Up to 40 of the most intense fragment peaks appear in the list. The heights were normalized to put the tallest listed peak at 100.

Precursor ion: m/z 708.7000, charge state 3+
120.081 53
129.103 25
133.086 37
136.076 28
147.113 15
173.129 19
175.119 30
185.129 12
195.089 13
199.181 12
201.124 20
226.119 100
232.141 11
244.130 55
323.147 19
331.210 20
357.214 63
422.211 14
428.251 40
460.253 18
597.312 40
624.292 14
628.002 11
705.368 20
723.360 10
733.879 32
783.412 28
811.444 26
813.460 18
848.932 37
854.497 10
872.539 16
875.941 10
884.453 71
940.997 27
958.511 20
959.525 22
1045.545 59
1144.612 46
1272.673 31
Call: (+43.01)-SLLAMVGHQVSFTLHEGVR
Conf.: probable, 90%
Modified residues: carbamylation on the N-terminus | Formula: C93H150N28O27S | Precursor mass error: -7.7 ppm | Intensity explained: 76% | Bonds covered: 15 of 18 | From protein: Gem-associated protein 7 (GEMIN7, Q9H840) | Position in protein: 69-87 | Observed mass: 2123.078 Da | Stretches of unproven order: S1-L2, T13-L14, G17-V18
Peak identities:
  120.081 imm(F)
  175.119 y1
  185.129 LA internal
  195.089 GH internal
  226.119 b2-H2O
  244.130 b2
  323.147 GHQ internal
  331.210 y3
  357.214 b3
  428.251 b4
  460.253 y4
  597.312 y5
  705.368 y12^2
  733.879 y13^2
  783.412 y14^2
  811.444 y7
  848.932 y15^2
  875.941 y16-NH3^2
  884.453 y16^2
  940.997 y17^2
  958.511 y8
  1045.545 y9
  1144.612 y10
  1272.673 y11

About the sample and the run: The sample analysed here came from Homo sapiens. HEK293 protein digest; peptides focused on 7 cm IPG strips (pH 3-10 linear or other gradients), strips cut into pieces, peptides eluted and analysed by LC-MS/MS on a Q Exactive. The sample: run type: fraction series; strain: HEK293; material: cells; dose: 250 µg peptide; fraction: 05. The peptides result from digestion with trypsin. Fragmented by HCD.